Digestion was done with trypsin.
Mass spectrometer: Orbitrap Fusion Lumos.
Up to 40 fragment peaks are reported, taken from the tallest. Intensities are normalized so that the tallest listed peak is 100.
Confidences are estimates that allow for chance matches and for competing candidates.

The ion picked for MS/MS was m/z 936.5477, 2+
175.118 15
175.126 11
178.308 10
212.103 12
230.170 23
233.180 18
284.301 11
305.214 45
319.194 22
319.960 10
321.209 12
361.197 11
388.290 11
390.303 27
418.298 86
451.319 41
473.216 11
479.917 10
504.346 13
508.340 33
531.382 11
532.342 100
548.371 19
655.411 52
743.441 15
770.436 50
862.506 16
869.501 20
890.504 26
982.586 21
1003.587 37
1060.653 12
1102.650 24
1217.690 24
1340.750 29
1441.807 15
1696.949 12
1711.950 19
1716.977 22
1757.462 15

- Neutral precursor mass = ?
  It is 1871.081 Da, since (m/z − 1.00728) × 2 gives that value.

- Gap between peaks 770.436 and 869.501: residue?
  A residue mass of 99.068, that of valine (V), matches the observed gap of 99.065.

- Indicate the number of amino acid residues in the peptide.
  Number of residues: 11.

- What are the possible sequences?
  1. (+304.21)-LNPNFLVDFGK(+304.21) (confident, 99%)

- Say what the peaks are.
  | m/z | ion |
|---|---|
| 212.10 | internal NP |
| 305.21 | cleaved tag |
| 390.30 | a1 |
| 418.30 | b1 |
| 451.32 | y1 |
| 473.22 | internal NPNF |
| 504.35 | a2 |
| 508.34 | y2 |
| 532.34 | b2 |
| 655.41 | y3 |
| 743.44 | b4 |
| 770.44 | y4 |
| 862.51 | a5 |
| 869.50 | y5 |
| 890.50 | b5 |
| 982.59 | y6 |
| 1003.59 | b6 |
| 1102.65 | b7 |
| 1217.69 | b8 |
| 1340.75 | y9 |

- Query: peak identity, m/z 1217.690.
  The ion b8 accounts for m/z 1217.690: the first 8 residues (LNPNFLVD), charge 1+.

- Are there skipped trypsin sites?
  None were missed.

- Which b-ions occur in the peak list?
  b1, b2, b4, b5, b6, b7 and b8.

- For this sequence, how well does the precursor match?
  The calculated m/z is 936.5474, so the error is +0.3 ppm.